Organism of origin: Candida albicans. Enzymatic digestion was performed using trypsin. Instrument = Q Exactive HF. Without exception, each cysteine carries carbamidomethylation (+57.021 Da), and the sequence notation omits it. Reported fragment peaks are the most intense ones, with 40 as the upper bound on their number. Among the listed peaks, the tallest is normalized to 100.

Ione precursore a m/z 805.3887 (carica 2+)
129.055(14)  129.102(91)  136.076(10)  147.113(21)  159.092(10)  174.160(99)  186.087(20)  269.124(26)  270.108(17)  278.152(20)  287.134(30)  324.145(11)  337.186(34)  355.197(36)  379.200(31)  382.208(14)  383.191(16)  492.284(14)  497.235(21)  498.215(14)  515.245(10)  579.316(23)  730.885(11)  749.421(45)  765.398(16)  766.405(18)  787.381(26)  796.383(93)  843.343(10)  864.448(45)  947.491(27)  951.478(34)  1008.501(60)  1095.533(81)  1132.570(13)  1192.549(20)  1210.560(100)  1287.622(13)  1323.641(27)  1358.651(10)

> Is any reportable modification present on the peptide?
Yes - deamidation on N9.

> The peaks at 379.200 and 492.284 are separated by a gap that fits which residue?
With a residue mass of 113.084, leucine or isoleucine (L/I) matches the gap of 113.084.

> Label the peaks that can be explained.
- 147.113: y1
- 278.152: y2
- 379.200: y3
- 492.284: y4
- 579.316: y5
- 749.421: y7
- 864.448: y8
- 951.478: y9
- 1008.501: y10
- 1095.533: y11
- 1210.560: y12
- 1323.641: y13
- 186.087: b2
- 287.134: b3
- 515.245: b5
- 129.102: y1-H2O
- 1192.549: y12-H2O
- 269.124: b3-H2O
- 270.108: b3-NH3
- 382.208: b4-H2O
- 383.191: b4-NH3
- 497.235: b5-H2O
- 498.215: b5-NH3
- 843.343: b9-H2O
- 796.383: p-H2O²⁺

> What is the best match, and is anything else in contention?
QGTIDSGSN[+0.9840]GLSLTMK (prob. 99%)

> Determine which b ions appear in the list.
b2, b3 and b5.

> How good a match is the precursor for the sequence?
The deviation from the calculated m/z of 805.3905 is -2.3 ppm.